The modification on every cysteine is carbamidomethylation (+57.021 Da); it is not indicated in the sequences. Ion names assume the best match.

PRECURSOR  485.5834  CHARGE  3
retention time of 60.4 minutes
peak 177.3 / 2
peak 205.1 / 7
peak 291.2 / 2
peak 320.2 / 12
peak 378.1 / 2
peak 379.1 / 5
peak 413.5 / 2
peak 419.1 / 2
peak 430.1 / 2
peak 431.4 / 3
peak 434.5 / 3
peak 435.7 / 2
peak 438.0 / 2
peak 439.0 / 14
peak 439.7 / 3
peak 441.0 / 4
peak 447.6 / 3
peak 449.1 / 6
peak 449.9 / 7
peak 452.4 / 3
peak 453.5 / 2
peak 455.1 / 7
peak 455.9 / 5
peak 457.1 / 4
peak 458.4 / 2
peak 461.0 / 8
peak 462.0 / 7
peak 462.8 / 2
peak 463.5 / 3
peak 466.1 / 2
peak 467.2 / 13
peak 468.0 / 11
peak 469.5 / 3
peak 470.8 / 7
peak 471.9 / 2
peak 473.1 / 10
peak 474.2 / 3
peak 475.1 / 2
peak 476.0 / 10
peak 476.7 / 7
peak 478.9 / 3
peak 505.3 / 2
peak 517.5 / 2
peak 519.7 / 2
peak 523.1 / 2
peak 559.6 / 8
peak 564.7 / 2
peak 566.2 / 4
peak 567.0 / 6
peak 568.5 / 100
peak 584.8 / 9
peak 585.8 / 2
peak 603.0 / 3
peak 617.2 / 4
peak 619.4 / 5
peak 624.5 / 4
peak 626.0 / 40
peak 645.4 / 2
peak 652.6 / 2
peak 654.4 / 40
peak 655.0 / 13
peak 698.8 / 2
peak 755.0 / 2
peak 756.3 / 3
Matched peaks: 568.5 (y_10^2+); 626.0 (y_11^2+); 654.4 (y_12^2+); 205.1 (b_2); 320.2 (b_3); 473.1 (b_8^2+)
Sequence: FGDPYLHNTIGSK(+6) (prob. 98%)
Chemical formula: C60[13C]6H97N17O20 | Calculated monoisotopic mass: 1453.7297 Da | Mass error: -0.9 ppm | From protein: Golgi to ER traffic protein 4 (GET4, Q12125) | Residues: 131-143 | Order not shown by the fragments: P4-N8, T9-K13

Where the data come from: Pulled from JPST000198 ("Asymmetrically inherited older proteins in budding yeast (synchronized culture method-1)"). The specimen is from Saccharomyces cerevisiae. The peptides come from proteins digested with trypsin. MS used: LTQ Orbitrap. Fragment masses are of low resolution, good to about 0.5 m/z.